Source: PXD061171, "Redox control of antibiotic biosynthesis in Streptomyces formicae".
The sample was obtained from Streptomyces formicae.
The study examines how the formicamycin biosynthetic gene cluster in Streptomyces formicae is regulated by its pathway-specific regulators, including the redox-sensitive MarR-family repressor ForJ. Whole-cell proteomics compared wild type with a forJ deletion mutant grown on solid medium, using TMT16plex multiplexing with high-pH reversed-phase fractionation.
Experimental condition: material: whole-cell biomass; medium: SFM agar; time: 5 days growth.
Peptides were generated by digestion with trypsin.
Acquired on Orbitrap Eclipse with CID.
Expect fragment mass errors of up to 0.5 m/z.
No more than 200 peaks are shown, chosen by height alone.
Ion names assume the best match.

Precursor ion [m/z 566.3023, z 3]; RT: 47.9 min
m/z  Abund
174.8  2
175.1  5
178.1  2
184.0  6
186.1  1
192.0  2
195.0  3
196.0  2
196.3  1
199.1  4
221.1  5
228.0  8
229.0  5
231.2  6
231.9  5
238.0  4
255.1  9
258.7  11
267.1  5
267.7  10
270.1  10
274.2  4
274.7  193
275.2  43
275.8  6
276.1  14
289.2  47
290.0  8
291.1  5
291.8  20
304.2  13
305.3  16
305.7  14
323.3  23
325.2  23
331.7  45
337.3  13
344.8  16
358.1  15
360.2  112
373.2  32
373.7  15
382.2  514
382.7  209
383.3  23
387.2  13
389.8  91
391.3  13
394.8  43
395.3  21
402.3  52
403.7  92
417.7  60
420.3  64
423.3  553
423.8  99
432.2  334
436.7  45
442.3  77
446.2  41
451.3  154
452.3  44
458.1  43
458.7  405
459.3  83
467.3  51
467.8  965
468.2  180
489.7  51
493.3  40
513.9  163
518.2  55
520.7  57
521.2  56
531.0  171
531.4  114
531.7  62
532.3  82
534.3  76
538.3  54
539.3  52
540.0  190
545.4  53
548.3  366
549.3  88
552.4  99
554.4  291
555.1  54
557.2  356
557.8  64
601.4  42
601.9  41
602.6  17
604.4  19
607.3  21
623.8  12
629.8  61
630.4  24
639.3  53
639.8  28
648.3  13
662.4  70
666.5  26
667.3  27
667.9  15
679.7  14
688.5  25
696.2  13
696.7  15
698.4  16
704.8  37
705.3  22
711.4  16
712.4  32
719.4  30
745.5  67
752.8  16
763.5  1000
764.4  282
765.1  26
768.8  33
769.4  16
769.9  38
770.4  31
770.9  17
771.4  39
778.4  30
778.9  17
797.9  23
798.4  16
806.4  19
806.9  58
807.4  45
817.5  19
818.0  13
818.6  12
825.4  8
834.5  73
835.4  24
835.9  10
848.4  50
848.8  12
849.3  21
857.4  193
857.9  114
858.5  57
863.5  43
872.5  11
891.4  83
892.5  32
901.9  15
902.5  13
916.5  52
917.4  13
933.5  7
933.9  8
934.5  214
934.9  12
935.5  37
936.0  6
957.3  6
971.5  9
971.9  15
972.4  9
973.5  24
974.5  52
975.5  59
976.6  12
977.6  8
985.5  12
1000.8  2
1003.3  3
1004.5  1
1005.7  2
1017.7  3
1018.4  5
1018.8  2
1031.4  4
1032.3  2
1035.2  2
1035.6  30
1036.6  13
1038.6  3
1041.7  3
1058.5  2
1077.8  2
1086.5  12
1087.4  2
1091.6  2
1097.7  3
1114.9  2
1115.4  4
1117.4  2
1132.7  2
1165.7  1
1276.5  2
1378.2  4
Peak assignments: 289.2 y2 +NR, 402.3 y3 +L, 666.5 y5 +TY, 763.5 y6 +P, 382.2 y6++, 834.5 y7 +A, 417.7 y7++, 891.4 y8 +G, 489.7 y9++ +S, 1035.6 y10 +G, 534.3 b3 +(+304.21)-GTA, 662.4 b4 +Q, 719.4 b5 +G, 360.2 b5++, 403.7 b6++ +S, 863.5 b7 +G, 432.2 b7++, 934.5 b8 +A, 467.8 b8++, 548.3 y4-NH3, 423.3 b7-H2O++, 458.7 b8-H2O++, 549.3 y4-NH3 isotope, 764.4 y6 isotope, 835.4 y7 isotope, 892.5 y8 isotope, 1036.6 y10 isotope
Candidates, best first:
#1 (+304.21)-GTAQGSGAPTYLNR (0.99)
Modifications: a TMTpro tag on the N-terminus; Calculated mass: 1695.8865 Da; Mass error: -0.8 ppm; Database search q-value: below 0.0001